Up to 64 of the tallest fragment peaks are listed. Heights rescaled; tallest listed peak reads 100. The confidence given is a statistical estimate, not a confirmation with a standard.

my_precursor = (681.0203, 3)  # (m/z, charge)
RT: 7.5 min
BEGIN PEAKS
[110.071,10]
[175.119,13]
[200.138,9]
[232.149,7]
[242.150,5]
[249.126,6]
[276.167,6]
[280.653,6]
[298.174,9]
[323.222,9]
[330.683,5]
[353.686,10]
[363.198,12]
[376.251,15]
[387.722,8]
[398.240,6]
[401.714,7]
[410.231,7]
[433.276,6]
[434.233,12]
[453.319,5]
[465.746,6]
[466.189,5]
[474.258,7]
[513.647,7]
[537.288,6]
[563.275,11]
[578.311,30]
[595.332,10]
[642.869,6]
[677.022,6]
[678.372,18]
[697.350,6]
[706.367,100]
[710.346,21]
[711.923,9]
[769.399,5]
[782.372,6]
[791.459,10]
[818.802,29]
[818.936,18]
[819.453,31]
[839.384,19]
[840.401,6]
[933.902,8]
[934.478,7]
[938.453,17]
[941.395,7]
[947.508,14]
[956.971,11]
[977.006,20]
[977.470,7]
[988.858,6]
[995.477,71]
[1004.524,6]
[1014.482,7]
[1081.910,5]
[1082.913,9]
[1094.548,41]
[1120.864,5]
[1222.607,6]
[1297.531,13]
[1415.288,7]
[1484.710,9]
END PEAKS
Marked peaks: b4 706.367, y9 995.477, y10 1094.548, b5 819.453, b3 578.311, y6 710.346, y7 839.384, a4 678.372, y8 938.453, b1 376.251, b6 947.508, y1 175.119, y4 434.233, y3 363.198, y5 563.275, a5 791.459, y9-H2O 977.470, y11 1222.607, y2 276.167, int. LQVG 398.240, int. QL 242.150
Possible sequences: {"(tmtpro)-ASDQLQVGVEFEASTR": "99%"}
Molecular formula: C81[13C]7H142N22[15N]2O31
Precursor error: -2.8 ppm
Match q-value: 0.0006
Protein: Mitochondrial import receptor subunit TOM40 homolog (TOMM40, O96008)

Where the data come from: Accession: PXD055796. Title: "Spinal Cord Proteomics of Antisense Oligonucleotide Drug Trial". The material is from Homo sapiens. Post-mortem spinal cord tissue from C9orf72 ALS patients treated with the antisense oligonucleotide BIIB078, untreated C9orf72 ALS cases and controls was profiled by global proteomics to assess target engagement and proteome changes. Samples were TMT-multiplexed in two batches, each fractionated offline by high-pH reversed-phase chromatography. Recorded for this sample: run type: fraction series; material: spinal cord tissue; extract: high-pH reversed-phase peptide fraction; fraction: 55. The sample was digested using trypsin. Acquired on Orbitrap Astral with HCD.